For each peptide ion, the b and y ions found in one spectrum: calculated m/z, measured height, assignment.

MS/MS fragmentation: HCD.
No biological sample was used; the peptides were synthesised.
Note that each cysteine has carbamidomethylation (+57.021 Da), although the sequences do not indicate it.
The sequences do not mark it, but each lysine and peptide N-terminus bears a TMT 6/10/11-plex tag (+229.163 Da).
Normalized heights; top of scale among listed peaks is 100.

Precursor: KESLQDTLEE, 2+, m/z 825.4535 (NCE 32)
(580.340,100) b(6)²⁺
(630.864,66) b(7)²⁺
(751.927,38) b(9)²⁺
(687.406,32) b(8)²⁺
(522.826,15) b(5)²⁺
(1159.672,6) b(6)
(587.428,3) b(1)
(716.471,3) b(2)
(916.587,3) b(4)
(1044.645,3) b(5)
(1260.720,3) b(7)
(277.103,2) y(2)
(803.503,2) b(3)
(148.060,1) y(1)
(390.187,1) y(3)

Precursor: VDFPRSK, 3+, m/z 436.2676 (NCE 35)
(444.266,100) b(2)
(432.269,88) y(5)²⁺
(463.308,34) y(2)
(591.334,26) b(3)
(376.276,14) y(1)
(329.239,10) b(1)
(358.734,7) y(4)²⁺
(422.748,6) b(5)²⁺
(489.782,5) y(6)²⁺
(310.208,2) y(3)²⁺
(688.387,2) b(4)
(466.264,1) b(6)²⁺
(716.462,1) y(4)

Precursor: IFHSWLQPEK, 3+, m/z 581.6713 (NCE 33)
(602.371,100) y(3)
(450.750,33) b(5)²⁺
(357.710,27) b(4)²⁺
(714.414,23) b(4)
(376.276,18) y(1)
(301.689,16) y(3)²⁺
(507.292,16) b(6)²⁺
(571.321,15) b(7)²⁺
(627.382,12) b(3)
(314.194,11) b(3)²⁺
(730.430,11) y(4)
(490.323,10) b(2)
(505.318,10) y(2)
(843.514,6) y(5)
(1013.577,5) b(6)
(900.493,4) b(5)
(343.254,3) b(1)
(1141.636,2) b(7)

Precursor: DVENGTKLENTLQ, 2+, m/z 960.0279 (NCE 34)
(345.197,100) b(1)
(830.451,56) b(11)²⁺
(779.927,47) b(10)²⁺
(722.906,39) b(9)²⁺
(886.993,39) b(12)²⁺
(601.843,33) b(7)²⁺
(573.308,24) b(3)
(658.385,23) b(8)²⁺
(147.076,19) y(1)
(444.266,19) b(2)
(687.351,14) b(4)
(260.160,10) y(2)
(845.420,9) b(6)
(744.373,7) b(5)
(1232.705,7) y(9)
(1074.636,6) y(7)
(1475.790,4) y(11)
(1346.748,3) y(10)

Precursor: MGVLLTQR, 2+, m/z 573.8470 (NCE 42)
(517.301,100) b(3)
(175.119,94) y(1)
(630.385,93) b(4)
(418.232,34) b(2)
(743.469,27) b(5)
(361.211,23) b(1)
(786.483,20) y(7)
(303.178,14) y(2)
(404.225,10) y(3)
(844.516,7) b(6)
(729.462,4) y(6)
(315.700,2) y(5)²⁺

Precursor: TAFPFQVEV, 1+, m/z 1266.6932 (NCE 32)
(549.323,100) b(3)
(402.255,52) b(2)
(921.503,40) b(6)
(793.445,19) b(5)
(331.218,17) b(1)
(1020.572,16) b(7)
(1149.614,14) b(8)
(718.377,10) y(6)
(865.445,7) y(7)
(646.376,4) b(4)

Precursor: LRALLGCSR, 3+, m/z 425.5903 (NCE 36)
(479.203,100) y(4)
(592.287,62) y(5)
(250.181,34) b(2)²⁺
(427.295,26) b(6)²⁺
(175.119,25) y(1)
(776.408,23) y(7)
(705.371,18) y(6)
(507.310,16) b(7)²⁺
(550.826,14) b(8)²⁺
(342.242,12) b(4)²⁺
(343.254,12) b(1)
(262.151,10) y(2)
(422.182,10) y(3)
(398.784,9) b(5)²⁺
(285.700,7) b(3)²⁺
(296.647,3) y(5)²⁺
(466.758,3) y(8)²⁺
(853.582,3) b(6)
(211.594,2) y(3)²⁺
(683.477,2) b(4)
(240.105,1) y(4)²⁺
(499.355,1) b(2)
(570.393,1) b(3)
(796.561,1) b(5)

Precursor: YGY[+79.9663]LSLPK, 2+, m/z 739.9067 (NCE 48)
(473.328,100) y(2)
(393.234,37) b(1)
(450.255,37) b(2)
(376.276,34) y(1)
(693.285,26) b(3)
(806.369,10) b(4)
(893.401,6) b(5)
(586.413,5) y(3)
(673.445,4) y(4)

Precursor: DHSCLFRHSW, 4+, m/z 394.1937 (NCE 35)
(345.197,100) b(1)
(241.632,52) b(2)²⁺
(482.256,41) b(2)
(205.097,31) y(1)
(573.290,28) b(7)²⁺
(292.129,17) y(2)
(365.163,17) b(4)²⁺
(285.148,16) b(3)²⁺
(457.226,14) b(9)³⁺
(569.288,14) b(3)
(732.358,10) y(5)
(421.705,9) b(5)²⁺
(428.215,9) b(8)³⁺
(382.529,8) b(7)³⁺
(585.289,7) y(4)
(729.319,6) b(4)
(842.403,5) b(5)
(845.442,5) y(6)
(429.188,4) y(3)
(641.819,4) b(8)²⁺
(495.239,3) b(6)²⁺
(503.240,3) y(7)²⁺
(546.756,3) y(8)²⁺
(989.471,3) b(6)

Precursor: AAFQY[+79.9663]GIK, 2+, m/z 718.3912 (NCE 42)
(301.207,100) b(1)
(372.244,93) b(2)
(376.276,91) y(1)
(519.313,44) b(3)
(647.371,42) b(4)
(546.381,38) y(3)
(489.360,13) y(2)
(789.411,12) y(4)
(947.423,11) b(6)
(890.401,9) b(5)
(1064.538,6) y(6)
(1135.575,5) y(7)
(1060.507,4) b(7)
(917.469,1) y(5)